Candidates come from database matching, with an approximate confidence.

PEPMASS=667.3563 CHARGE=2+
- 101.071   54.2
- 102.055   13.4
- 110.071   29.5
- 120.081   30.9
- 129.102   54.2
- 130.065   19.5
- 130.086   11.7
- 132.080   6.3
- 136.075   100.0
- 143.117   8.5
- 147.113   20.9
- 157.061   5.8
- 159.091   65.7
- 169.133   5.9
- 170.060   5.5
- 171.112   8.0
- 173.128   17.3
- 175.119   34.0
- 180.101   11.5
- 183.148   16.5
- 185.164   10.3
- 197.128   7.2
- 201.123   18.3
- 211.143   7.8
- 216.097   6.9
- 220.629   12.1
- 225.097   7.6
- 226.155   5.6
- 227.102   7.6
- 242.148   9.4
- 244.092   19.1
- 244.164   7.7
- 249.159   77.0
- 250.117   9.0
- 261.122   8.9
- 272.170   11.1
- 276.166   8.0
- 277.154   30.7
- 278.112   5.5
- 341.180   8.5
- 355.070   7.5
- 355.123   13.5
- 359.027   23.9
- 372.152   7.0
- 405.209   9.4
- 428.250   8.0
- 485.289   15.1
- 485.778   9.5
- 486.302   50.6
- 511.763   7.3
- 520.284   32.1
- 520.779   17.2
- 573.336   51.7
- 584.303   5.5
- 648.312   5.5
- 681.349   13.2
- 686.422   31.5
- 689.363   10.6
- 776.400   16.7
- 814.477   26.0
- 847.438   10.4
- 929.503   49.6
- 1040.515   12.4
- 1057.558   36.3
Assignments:
m/z 175.119: y_1
m/z 276.166: y_2
m/z 486.302: y_4
m/z 573.336: y_5
m/z 686.422: y_6
m/z 814.477: y_7
m/z 929.503: y_8
m/z 1057.558: y_9
m/z 277.154: b_2
m/z 405.209: b_3
m/z 520.284: y_9-H2O++
m/z 249.159: a_2
m/z 173.128: internal LS-CO
m/z 183.148: internal PL-CO
m/z 201.123: internal LS
m/z 211.143: internal PL
m/z 216.097: internal QD-CO
m/z 242.148: internal LQ
m/z 244.092: internal QD
m/z 372.152: internal QDQ
m/z 101.071: Q immonium
m/z 136.075: Y immonium
Call: YLQDQLSPLTR
Match probability: 99%
Runners-up: none
Modified residues: none
Formula: C59H96N16O19
Monoisotopic mass: 1332.7038 Da
Share of listed intensity explained: 55%
Cleavages seen: 8 of 10
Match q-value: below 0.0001
From protein: TNFAIP3-interacting protein 1 (TNIP1, Q15025)
Protein positions: 397-407
Organism: Homo sapiens
Residues the ladder does not order: Y1-L2, P8-L9

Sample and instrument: Source organism: Homo sapiens. Experimental condition: strain: HEK293; material: cell lysate; extract: GFP-Trap affinity pull-down. Digestion was done with trypsin. Fragmentation: HCD; instrument: Q Exactive HF-X.